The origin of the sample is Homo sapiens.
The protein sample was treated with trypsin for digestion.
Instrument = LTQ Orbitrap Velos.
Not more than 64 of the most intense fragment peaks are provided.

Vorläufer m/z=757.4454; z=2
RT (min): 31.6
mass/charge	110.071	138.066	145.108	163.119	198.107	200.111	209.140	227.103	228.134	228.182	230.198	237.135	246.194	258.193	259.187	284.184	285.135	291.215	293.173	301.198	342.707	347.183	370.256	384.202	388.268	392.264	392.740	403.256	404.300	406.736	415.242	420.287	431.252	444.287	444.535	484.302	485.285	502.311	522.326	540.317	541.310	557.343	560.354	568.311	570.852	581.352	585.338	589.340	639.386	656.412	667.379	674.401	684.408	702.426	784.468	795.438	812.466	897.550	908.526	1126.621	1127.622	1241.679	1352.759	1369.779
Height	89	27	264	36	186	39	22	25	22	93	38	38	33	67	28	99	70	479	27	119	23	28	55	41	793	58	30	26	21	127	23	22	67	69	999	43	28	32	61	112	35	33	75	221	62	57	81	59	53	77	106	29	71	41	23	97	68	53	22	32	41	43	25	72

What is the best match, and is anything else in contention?
- [+144.1021]-RFHVQLSNPK[+144.1021]	99%

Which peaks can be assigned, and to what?
110.071 -> imm(H), 145.108 -> intact tag, 209.140 -> HV-CO internal, 228.134 -> VQ internal, 237.135 -> HV internal, 285.135 -> FH internal, 291.215 -> y1, 370.256 -> y2-H2O, 384.202 -> FHV internal, 388.268 -> y2, 406.736 -> b5++, 420.287 -> a2, 431.252 -> b2-NH3, 484.302 -> y3-H2O, 485.285 -> y3-NH3, 502.311 -> y3, 557.343 -> a3, 568.311 -> b3-NH3, 585.338 -> b3, 589.340 -> y4, 656.412 -> a4, 667.379 -> b4-NH3, 684.408 -> b4, 702.426 -> y5, 784.468 -> a5, 795.438 -> b5-NH3, 812.466 -> b5, 908.526 -> b6-NH3, 1126.621 -> b8, 1127.622 -> b8 isotope